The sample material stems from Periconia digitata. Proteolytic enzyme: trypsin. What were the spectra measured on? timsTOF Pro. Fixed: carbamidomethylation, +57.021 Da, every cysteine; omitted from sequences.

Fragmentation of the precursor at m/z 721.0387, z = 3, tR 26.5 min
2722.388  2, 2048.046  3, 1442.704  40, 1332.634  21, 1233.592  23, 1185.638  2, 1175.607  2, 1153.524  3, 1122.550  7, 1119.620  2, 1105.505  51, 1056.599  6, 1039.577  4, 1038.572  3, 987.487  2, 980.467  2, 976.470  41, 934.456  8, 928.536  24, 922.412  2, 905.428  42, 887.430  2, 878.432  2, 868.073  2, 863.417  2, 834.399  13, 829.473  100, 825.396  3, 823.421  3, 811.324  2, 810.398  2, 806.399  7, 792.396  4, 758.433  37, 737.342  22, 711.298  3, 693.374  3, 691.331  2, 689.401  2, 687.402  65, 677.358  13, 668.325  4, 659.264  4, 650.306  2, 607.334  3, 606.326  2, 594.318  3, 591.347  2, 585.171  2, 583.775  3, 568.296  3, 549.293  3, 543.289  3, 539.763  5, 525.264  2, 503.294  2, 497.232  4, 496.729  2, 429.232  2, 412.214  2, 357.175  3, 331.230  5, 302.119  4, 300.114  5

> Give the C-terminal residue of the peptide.
Lysine, i.e. K.

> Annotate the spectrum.
331.230: y3; 687.402: y7; 758.433: y8; 829.473: y9; 928.536: y10; 1056.599: y11; 1185.638: y12; 2048.046: y21; 300.114: b3; 525.264: b5; 737.342: b7; 834.399: b8; 905.428: b9; 976.470: b10; 1105.505: b11; 1332.634: b13; 1038.572: y11-H2O; 1039.577: y11-NH3; 810.398: y17-NH3(2+); 887.430: b9-H2O; 806.399: a8; 357.175: internal EQV; 412.214: internal DAPK; 497.232: internal PAAEQ

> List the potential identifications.
- (ac)-ADAPKPDPAAEQVAAPSATLAK (prob. 0.99)

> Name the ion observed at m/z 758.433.
The ion y8 gives the peak at m/z 758.433; it corresponds to the last 8 residues (APSATLAK), charge 1+.

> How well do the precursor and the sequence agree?
Against the calculated m/z of 721.0427, the error is -5.5 ppm.

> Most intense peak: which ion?
m/z 829.473 is y9: the last 9 residues (AAPSATLAK), charge 1+.